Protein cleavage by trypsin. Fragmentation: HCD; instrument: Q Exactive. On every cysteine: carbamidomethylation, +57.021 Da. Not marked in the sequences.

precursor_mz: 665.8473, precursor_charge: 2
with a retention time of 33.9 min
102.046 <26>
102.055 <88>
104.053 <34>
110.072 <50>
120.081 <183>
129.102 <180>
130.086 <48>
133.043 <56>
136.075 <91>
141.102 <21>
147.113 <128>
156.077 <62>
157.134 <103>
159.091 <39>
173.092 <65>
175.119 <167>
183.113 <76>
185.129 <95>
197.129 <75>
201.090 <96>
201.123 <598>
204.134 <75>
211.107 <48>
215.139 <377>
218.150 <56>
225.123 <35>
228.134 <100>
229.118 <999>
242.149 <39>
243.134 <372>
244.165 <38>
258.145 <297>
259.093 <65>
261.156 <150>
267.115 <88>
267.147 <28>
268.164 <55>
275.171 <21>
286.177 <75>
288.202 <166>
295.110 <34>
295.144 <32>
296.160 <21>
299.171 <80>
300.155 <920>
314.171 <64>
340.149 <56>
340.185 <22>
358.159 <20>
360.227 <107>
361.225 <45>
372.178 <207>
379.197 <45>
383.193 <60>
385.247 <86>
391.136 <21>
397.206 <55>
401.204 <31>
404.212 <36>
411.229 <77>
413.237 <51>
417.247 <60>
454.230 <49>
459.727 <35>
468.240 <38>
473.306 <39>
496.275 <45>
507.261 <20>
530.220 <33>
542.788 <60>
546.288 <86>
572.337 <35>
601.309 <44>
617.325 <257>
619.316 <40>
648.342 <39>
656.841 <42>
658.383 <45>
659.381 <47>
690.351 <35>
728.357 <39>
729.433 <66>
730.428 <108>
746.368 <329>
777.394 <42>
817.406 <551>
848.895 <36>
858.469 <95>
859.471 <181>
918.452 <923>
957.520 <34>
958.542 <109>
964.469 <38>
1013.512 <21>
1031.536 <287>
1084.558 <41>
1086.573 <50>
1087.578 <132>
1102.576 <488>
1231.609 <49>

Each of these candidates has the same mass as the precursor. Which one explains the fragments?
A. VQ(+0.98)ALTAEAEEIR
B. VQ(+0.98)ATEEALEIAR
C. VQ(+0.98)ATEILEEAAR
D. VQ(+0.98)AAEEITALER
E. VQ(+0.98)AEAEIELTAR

Select A (VQ(+0.98)ALTAEAEEIR).

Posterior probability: 99%
Identified fragments: b2 at 229.118, y8 at 918.452, b3 at 300.155, a2 at 201.123, y7 at 817.406, y10 at 1102.576, internal LT at 215.139, internal EI at 243.134, y6 at 746.368, y9 at 1031.536, y5 at 617.325, internal EEI at 372.178, y1 at 175.119, y2 at 288.202, internal AL-CO at 157.134, internal AL at 185.129, imm(E) at 102.055, y4 at 546.288, a4 at 385.247, internal ALT at 286.177, internal LT-H2O at 197.129, internal TA at 173.092, internal EE at 259.093, internal Q(+0.98)AL at 314.171, y3 at 417.247, y10-H2O^2+ at 542.788, internal ALT-H2O at 268.164, b4 at 413.237, y11 at 1231.609, b2-H2O at 211.107, b5-H2O at 496.275, parent-H2O^2+ at 656.841, y10-H2O at 1084.558, y6-H2O at 728.357, y8^2+ at 459.727, internal EI-H2O at 225.123, y9-H2O^2+ at 507.261